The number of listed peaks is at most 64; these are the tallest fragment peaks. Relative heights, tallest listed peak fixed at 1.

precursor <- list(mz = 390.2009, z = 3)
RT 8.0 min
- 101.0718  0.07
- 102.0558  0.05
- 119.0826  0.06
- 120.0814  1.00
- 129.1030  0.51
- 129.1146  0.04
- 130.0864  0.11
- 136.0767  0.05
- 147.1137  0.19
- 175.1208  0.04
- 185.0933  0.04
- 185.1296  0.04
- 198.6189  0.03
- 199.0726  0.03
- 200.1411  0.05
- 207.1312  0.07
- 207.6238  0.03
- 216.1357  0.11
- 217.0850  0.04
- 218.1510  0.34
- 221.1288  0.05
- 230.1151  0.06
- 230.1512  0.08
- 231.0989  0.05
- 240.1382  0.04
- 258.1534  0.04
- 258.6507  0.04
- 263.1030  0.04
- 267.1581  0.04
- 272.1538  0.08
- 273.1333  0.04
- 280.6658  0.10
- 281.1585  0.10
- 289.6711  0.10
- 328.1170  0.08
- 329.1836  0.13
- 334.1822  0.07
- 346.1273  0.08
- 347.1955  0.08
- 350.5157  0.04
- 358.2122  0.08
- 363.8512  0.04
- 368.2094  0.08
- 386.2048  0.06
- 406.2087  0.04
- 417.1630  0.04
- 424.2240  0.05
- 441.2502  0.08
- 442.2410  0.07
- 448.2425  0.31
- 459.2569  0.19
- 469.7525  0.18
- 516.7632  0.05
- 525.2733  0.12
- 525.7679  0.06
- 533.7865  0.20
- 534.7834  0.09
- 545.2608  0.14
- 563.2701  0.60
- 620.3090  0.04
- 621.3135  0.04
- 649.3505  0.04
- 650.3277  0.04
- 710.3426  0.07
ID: TKQTFDTEAK
Estimated probability: 0.99
Runners-up: -
PTMs: none
Elemental formula: C50H81N13O19
Monoisotopic mass: 1167.5772 Da
Mass error: +3.2 ppm
Bond coverage: 8 of 9
Precursor neutral mass: 1167.581 Da
Fragment annotation: immonium Q 101.0718, immonium E 102.0558, immonium F 120.0814, y1-H2O 129.1030, y1-NH3 130.0864, y1 147.1137, DT-H2O internal 199.0726, y2-H2O 200.1411, DT internal 217.0850, y2 218.1510, b4-H2O²⁺ 221.1288, QT internal 230.1151, b2 230.1512, TE internal 231.0989, FD internal 263.1030, y5-H2O²⁺ 273.1333, DTE-H2O internal 328.1170, y3-H2O 329.1836, DTE internal 346.1273, y3 347.1955, b3 358.2122, DTEA internal 417.1630, b4-H2O 441.2502, y4 448.2425, b4 459.2569, y9-H2O²⁺ 525.2733, y5-H2O 545.2608, y5 563.2701, y6 710.3426

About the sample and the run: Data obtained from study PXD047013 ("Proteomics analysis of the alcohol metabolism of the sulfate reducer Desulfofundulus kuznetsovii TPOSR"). Material from Desulfofundulus sp. TPOSR was analysed. Experimental condition: strain: TPOSR (DSM 110707); genome: GCF_011393055.1; material: cells; treatment: methanol (20 mM) as electron donor; time: mid-exponential phase. Proteins were subjected to digestion with trypsin. The mass spectrometer used was Orbitrap Exploris 480, with HCD as the fragmentation method.